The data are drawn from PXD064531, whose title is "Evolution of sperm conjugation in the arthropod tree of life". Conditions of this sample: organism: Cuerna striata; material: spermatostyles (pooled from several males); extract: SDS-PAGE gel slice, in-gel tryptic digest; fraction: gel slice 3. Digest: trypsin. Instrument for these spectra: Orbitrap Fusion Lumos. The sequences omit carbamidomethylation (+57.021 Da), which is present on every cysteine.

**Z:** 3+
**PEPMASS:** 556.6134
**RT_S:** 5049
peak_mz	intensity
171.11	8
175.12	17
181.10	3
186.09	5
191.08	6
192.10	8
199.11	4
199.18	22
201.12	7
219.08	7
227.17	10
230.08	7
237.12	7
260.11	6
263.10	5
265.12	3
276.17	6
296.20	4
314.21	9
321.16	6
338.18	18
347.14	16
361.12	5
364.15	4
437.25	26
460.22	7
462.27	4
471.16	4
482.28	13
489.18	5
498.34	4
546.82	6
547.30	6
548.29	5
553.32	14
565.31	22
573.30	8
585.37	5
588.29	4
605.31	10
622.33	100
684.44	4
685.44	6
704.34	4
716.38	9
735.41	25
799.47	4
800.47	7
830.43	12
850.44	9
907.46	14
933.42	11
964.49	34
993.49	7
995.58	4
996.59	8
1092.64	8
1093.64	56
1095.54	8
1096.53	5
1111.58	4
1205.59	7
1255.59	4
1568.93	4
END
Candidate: LISMQMGGDLGQVYR
Conf.: 99%
Mods: none; Elemental formula: C71H118N20O22S2; Monoisotopic mass: 1666.8171 Da; Explained intensity: 64%; Cleavages seen: 12 of 14; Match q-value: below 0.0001; Precursor neutral mass: 1666.818 Da; Order not fixed by the main ion series: M4-Q5
Peak annotations: y_5 (622.33), y_9 (964.49), y_3 (437.25), y_6 (735.41), a_2 (199.18), y_4 (565.31), y_2 (338.18), y_1 (175.12), internal SMQ (347.14), y_8 (907.46), b_9 (933.42), y_5-NH3 (605.31), b_2 (227.17), b_3 (314.21), y_7 (850.44), b_5 (573.30), internal LG (171.11), y_11-H2O (1205.59), internal GGD (230.08), internal ISMQ (460.22), internal IS (201.12), internal SM (219.08), internal SM-CO (191.08), y_2-NH3 (321.16), internal MQ (260.11), y_4-H2O (547.30), internal GQ (186.09), y_4-NH3 (548.29), internal MGGD (361.12), b_6 (704.34), b_3-H2O (296.20)